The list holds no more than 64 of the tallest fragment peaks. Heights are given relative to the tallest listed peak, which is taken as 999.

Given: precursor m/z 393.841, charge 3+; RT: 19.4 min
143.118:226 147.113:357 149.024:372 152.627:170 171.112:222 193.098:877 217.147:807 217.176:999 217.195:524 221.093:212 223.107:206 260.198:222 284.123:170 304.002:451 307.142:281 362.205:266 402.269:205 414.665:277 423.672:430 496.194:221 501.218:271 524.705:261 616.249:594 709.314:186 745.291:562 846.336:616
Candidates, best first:
  LGYTEDGHC(+57.02)K (prob. 0.99)
Modifications: carbamidomethylation on C9; Molecular formula: C49H74N14O18S; Matched intensity: 54%; Bonds covered: 7 of 9; Species: Danio rerio; Neutral mass: 1178.501 Da; Residues the ladder does not order: L1-G2, G7-H8
Annotation: a2 143.118; y1 147.113; b2 171.112; GY-CO internal 193.098; GY internal 221.093; y2 307.142; y7-H2O++ 414.665; y7++ 423.672; y8-H2O++ 496.194; y4 501.218; y9-H2O++ 524.705; y5 616.249; y6 745.291; y7 846.336

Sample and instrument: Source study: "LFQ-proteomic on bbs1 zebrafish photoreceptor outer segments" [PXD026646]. Source organism: Danio rerio. Experimental condition: material: photoreceptor outer segments (retina); genotype: bbs1 knockout; time: adult, 5 months; extract: sucrose gradient enriched outer segments. The proteins underwent trypsin digestion. The spectra come from Q Exactive HF, and fragmentation was by HCD.